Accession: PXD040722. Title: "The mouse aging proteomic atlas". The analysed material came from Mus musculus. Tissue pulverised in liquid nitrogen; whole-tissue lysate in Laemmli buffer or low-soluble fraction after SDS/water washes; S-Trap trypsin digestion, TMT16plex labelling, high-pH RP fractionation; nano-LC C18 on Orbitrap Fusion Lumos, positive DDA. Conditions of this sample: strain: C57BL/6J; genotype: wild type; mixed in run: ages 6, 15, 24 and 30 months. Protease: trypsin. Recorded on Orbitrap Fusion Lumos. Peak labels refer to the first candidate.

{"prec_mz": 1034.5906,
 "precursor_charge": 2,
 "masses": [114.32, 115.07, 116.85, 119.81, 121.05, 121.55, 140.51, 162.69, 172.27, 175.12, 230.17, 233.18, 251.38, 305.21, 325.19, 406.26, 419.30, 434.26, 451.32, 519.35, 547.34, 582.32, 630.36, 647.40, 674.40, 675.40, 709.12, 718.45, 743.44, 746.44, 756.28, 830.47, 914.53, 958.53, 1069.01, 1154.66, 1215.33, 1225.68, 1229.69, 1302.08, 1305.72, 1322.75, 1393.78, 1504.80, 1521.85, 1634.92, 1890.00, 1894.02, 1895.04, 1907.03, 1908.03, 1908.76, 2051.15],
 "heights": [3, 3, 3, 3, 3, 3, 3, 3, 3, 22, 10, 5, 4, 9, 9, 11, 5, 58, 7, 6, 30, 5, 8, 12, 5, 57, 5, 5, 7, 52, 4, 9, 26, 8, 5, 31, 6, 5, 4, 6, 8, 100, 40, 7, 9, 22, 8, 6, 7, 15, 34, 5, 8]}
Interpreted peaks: 175.12: y1 +R | 630.36: y6 | 743.44: y7 +L | 830.47: y8 +S | 958.53: y9 +Q | 1154.66: y11 +PV | 1322.75: y13 +PA | 1393.78: y14 +A | 1521.85: y15 +Q | 1634.92: y16 +L | 434.26: b1 +[TMTpro]-E | 547.34: b2 +L | 675.40: b3 +Q | 746.44: b4 +A | 914.53: b6 +PA | 1305.72: y13-NH3 | 406.26: a1 | 519.35: a2 | 647.40: a3 | 325.19: internal PVQ | 582.32: internal PVQSLG | 305.21: intact tag
Putative IDs:
#1 [TMTpro]-ELQAPAPVQSLGLLGDR	99%
Chemical formula: C85[13C]7H155N23[15N]2O28
Error: +0.8 ppm
Matched intensity: 73%
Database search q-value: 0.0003
Precursor neutral mass: 2067.167 Da
Order not shown by the fragments: P5-A6, P7-V8, G12-D16